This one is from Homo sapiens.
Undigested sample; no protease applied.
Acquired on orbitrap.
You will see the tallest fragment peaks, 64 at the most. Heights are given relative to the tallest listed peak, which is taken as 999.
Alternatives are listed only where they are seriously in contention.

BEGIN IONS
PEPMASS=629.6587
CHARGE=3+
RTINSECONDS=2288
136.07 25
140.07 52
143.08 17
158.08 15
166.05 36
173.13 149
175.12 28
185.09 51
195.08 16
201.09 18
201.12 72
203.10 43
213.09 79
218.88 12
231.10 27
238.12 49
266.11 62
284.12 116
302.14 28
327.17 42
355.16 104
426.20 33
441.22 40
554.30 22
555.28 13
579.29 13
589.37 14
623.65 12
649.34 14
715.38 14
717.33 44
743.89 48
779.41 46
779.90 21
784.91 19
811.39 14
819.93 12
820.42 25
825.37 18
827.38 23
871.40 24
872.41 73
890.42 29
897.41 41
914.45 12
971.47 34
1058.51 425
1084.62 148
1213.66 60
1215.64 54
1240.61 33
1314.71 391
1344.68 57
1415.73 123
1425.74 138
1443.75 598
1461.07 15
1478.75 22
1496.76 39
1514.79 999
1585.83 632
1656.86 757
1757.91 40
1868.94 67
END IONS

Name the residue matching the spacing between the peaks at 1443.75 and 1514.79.
The two peaks differ by 71.04; this matches alanine (A), residue mass 71.04.

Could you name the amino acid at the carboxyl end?
That is valine (V).

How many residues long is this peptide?
Residues: 17.

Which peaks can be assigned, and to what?
y5: 589.37
y9: 1084.62
y10 +E: 1213.66
y11 +T: 1314.71
y12 +E: 1443.75
y13 +A: 1514.79
y14 +A: 1585.83
y15 +A: 1656.86
y16 +T: 1757.91
b2 +ET: 231.10
b3 +A: 302.14
y11-NH3 2+: 649.34
y12-H2O: 1425.74
y14-NH3 2+: 784.91
y15-H2O 2+: 819.93
y15-NH3 2+: 820.42
b2-H2O: 213.09
b3-H2O: 284.12
b4-H2O: 355.16
b5-H2O: 426.20
a2: 203.10
precursor-H2O 3+: 623.65
internal AA: 143.08
internal AE: 201.09

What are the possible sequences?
{"ETAAAETETRTHTLTRV": 0.99}

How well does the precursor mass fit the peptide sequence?
The error is +2.6 ppm, given a calculated m/z of 629.6571.